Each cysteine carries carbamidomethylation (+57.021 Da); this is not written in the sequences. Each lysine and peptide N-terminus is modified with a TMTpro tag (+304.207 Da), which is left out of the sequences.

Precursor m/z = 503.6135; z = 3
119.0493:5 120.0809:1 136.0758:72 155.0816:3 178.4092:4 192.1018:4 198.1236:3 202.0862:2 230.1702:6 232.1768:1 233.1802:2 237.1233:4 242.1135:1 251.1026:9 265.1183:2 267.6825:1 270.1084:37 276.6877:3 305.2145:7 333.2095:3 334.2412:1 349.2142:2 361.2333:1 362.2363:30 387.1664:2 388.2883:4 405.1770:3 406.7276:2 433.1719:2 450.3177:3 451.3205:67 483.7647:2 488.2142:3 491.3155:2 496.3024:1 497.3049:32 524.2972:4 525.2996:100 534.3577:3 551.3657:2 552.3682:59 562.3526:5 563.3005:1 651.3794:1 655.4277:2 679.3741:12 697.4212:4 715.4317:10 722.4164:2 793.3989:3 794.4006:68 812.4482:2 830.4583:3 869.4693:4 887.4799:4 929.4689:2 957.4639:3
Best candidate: GYPGDYTK - 99%
PTMs: only the fixed ones
Formula: C57[13C]14H107N11[15N]4O20
Explained intensity: 87%
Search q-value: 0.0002
Protein: Trifunctional purine biosynthetic protein adenosine-3 (GART, P22102)
Residues: 343-350
Observed mass: 1507.819 Da
Order taken from the database: none
Ion assignments:
ion	m/z
y1	451.3205
y2	552.3682
y2^2	276.6877
y3	715.4317
y4	830.4583
y5	887.4799
b1	362.2363
b2	525.2996
b4	679.3741
b5	794.4006
b6	957.4639
y2-18	534.3577
y2-18^2	267.6825
y3-18	697.4212
y3-18^2	349.2142
y4-18	812.4482
y4-18^2	406.7276
y5-18	869.4693
y6-18^2	483.7647
a1	334.2412
a2	497.3049
a4	651.3794
a6	929.4689
internal PG	155.0816
internal YT-28	237.1233
internal YT	265.1183
internal PGD	270.1084
internal YPGD	433.1719
immonium Y	136.0758
cleaved tag	305.2145

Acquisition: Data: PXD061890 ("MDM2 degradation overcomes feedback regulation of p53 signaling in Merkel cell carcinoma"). The specimen is from Homo sapiens. Digestion of the proteins employed trypsin. Tandem mass spectra were obtained on Orbitrap Fusion Lumos by means of HCD fragmentation.